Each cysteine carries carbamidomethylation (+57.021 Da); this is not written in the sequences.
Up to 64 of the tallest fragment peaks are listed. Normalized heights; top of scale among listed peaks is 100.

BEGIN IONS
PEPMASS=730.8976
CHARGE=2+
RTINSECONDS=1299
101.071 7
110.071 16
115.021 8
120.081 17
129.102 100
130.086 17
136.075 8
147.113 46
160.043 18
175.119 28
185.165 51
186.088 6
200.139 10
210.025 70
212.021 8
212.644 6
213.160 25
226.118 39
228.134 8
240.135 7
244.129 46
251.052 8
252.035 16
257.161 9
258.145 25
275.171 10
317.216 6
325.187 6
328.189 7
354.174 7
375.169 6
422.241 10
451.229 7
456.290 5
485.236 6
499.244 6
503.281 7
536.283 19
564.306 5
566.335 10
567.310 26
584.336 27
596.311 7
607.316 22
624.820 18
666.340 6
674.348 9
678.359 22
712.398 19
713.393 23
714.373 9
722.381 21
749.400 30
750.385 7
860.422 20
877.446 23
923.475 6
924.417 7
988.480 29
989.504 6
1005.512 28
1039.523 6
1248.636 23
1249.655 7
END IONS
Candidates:
* LVDKQQAAANFQK (0.50)
* IVDKQQAAANFQK (0.50)
Fragment matches (best match): 101.071 = imm Q | 120.081 = imm F | 129.102 = y1-H2O | 130.086 = y1-NH3 | 147.113 = y1 | 185.165 = a2 | 186.088 = internal AN | 213.160 = b2 | 244.129 = internal DK | 257.161 = y2-H2O | 258.145 = y2-NH3 | 275.171 = y2 | 328.189 = b3 | 422.241 = y3 | 456.290 = b4 | 536.283 = y4 | 566.335 = b5-H2O | 567.310 = y10++ | 584.336 = b5 | 607.316 = y5 | 624.820 = y11++ | 674.348 = y12++ | 678.359 = y6 | 712.398 = b6 | 722.381 = p-NH3++ | 749.400 = y7 | 860.422 = y8-NH3 | 877.446 = y8 | 988.480 = y9-NH3 | 1005.512 = y9 | 1248.636 = y11

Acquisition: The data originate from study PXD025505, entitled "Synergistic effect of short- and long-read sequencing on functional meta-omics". Conditions of this sample: organism: human gut metagenome; material: feces; clinical group: healthy; extract: protein fraction from sequential DNA/RNA/protein extraction, in-gel tryptic digest. The proteins underwent trypsin digestion. Instrument = Q Exactive HF.